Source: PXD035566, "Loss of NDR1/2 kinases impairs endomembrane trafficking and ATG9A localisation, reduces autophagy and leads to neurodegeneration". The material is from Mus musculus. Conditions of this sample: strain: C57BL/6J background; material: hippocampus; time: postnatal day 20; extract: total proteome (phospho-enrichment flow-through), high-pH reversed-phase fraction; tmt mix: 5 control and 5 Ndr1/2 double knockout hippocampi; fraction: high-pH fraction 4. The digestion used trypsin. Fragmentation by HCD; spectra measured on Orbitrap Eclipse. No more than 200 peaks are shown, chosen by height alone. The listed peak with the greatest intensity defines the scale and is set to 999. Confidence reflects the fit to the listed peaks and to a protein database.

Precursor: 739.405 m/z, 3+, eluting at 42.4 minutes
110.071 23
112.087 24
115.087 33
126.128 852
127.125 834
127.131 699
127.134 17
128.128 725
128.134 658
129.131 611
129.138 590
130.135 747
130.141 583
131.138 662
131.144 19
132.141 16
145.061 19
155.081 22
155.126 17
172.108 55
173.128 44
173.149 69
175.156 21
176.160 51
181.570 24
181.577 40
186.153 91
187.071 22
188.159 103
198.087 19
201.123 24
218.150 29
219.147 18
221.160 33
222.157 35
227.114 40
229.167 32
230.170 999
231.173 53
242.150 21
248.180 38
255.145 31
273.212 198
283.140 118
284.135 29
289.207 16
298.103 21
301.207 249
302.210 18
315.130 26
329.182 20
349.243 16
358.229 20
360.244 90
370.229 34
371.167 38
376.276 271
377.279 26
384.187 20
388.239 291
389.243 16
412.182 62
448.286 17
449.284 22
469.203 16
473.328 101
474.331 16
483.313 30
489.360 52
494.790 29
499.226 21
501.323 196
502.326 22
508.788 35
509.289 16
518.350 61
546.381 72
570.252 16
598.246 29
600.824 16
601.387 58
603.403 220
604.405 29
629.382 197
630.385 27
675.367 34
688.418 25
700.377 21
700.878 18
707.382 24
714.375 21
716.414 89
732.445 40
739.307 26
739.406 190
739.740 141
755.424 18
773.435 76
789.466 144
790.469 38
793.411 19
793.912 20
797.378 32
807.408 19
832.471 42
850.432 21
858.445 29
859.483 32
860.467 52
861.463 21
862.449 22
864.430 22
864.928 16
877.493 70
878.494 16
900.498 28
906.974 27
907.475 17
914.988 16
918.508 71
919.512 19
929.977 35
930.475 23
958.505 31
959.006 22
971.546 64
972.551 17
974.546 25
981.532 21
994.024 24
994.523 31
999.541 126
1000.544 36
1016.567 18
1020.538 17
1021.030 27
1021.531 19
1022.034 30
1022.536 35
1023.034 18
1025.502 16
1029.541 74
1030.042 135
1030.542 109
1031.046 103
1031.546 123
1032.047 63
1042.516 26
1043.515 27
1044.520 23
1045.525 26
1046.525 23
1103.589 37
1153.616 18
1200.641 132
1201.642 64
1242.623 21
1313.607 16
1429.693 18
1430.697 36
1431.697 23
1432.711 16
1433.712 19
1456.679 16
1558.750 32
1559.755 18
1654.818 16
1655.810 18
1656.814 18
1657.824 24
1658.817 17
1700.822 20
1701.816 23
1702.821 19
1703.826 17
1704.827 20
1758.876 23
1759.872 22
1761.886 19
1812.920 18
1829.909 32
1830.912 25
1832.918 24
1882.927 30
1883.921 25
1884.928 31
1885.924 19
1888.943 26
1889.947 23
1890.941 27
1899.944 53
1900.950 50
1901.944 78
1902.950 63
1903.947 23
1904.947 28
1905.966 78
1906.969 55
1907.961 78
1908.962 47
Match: [TMT6plex]-ASLQSGSRPGQEGEGGLK[TMT6plex] [99%]
Matched intensity: 76%
Source protein: Protein HEXIM1 (Hexim1, Q8R409)
Location: 51-68
Taxon: Mus musculus
Peak identities: 230.170 whole tag, 126.128 reporter, 127.125 reporter, 130.135 reporter, 128.128 reporter, 127.131 reporter, 131.138 reporter, 128.134 reporter, 129.131 reporter, 129.138 reporter, 130.141 reporter, 388.239 b2, 376.276 y1, 301.207 b1, 603.403 y4, 273.212 a1, 629.382 b4, 501.323 b3, 739.406 precursor^3+, 789.466 y6, 739.740 precursor^3+ M+1, 1200.641 y10, 999.541 b8-17, 283.140 PGQ internal, 473.328 a3, 360.244 a2, 716.414 b5, 773.435 b6, 1029.541 y8-17, 546.381 y3, 918.508 y7, 1201.642 y10 M+1, 412.182 PGQE internal, 601.387 a4, 231.173 whole tag M+1, 489.360 y2, 860.467 b7, 173.128 SL-28 internal, 832.471 a7, 732.445 y5, 790.469 y6 M+1, 1103.589 y9, 1000.544 b8-17 M+1, 508.788 b8^2+, 370.229 b2-18, 958.505 y17^2+, 483.313 b3-18, 858.445 y15^2+, 598.246 PGQEGE internal, 604.405 y4 M+1, 900.498 y7-18, 630.385 b4 M+1, 315.130 GQE internal, 377.279 y1 M+1, 688.418 a5, 112.087 R-17 immonium, 201.123 SL internal, 502.326 b3 M+1, 187.071 EG internal, 155.081 PG internal, 864.430 b16^2+, 959.006 y17^2+ M+1, 714.375 b12^2+, 861.463 b7 M+1, 242.150 LQ internal, 329.182 SLQ internal, 807.408 b14^2+, 145.061 SG internal, 919.512 y7 M+1, 131.144 reporter, 1016.567 b8, 1153.616 b10-17, 755.424 b6-18, 302.210 b1 M+1, 127.134 reporter, 914.988 y16^2+, 389.243 b2 M+1, 864.928 b16^2+ M+1, 474.331 a3 M+1, 509.289 b8^2+ M+1, 132.141 reporter M+1, 600.824 y10^2+, 469.203 PGQEG internal